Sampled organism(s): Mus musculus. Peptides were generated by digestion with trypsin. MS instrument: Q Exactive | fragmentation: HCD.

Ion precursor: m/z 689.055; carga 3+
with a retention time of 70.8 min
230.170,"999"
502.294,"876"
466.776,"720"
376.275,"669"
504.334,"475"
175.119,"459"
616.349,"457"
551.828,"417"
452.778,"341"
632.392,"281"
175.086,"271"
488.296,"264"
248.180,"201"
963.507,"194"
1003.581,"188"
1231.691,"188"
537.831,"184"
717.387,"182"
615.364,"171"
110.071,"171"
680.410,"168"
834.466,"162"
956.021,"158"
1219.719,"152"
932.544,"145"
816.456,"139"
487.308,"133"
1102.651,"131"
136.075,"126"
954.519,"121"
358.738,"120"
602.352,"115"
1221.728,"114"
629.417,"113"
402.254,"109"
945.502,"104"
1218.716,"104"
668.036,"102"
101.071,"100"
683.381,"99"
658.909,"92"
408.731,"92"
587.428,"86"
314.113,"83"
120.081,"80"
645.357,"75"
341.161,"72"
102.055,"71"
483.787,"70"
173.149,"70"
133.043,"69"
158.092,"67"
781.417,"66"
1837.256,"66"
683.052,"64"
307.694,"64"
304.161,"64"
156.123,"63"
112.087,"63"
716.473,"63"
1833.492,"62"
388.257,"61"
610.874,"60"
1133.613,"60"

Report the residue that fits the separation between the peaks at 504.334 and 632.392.
It works out to 128.058, which fits glutamine (Q) (residue mass 128.059).

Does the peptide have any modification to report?
Yes: a TMT 6/10/11-plex tag on the N-terminus, a TMT 6/10/11-plex tag on K1, oxidation on W8 and a TMT 6/10/11-plex tag on K11.

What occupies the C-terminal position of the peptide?
K, that is, lysine.

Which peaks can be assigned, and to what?
m/z 376.275: y(1) +K(tmt)
m/z 504.334: y(2) +Q
m/z 632.392: y(3) +Q
m/z 834.466: y(4) +W(ox)
m/z 963.507: y(5) +E
m/z 1133.613: y(7) +AV
m/z 587.428: b(1) +(tmt)-K(tmt)
m/z 716.473: b(2) +E
m/z 358.738: b(2)^2
m/z 402.254: b(3)^2 +S
m/z 932.544: b(4) +E
m/z 466.776: b(4)^2
m/z 1003.581: b(5) +A
m/z 502.294: b(5)^2
m/z 1102.651: b(6) +V
m/z 551.828: b(6)^2
m/z 1231.691: b(7) +E
m/z 616.349: b(7)^2
m/z 717.387: b(8)^2 +W(ox)
m/z 781.417: b(9)^2 +Q
m/z 487.308: y(2)-17
m/z 615.364: y(3)-17
m/z 816.456: y(4)-18
m/z 945.502: y(5)-18
m/z 683.052: p-18^3
m/z 683.381: p-17^3
m/z 101.071: Imm-Q
m/z 102.055: Imm-E
m/z 230.170: cleaved tag

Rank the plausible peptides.
(tmt)-K(tmt)ESEAVEW(ox)QQK(tmt) [strong, 90%]

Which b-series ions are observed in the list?
b1, b2, b3, b4, b5, b6, b7, b8 and b9.

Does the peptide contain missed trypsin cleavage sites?
1, on the C-terminal side of K1.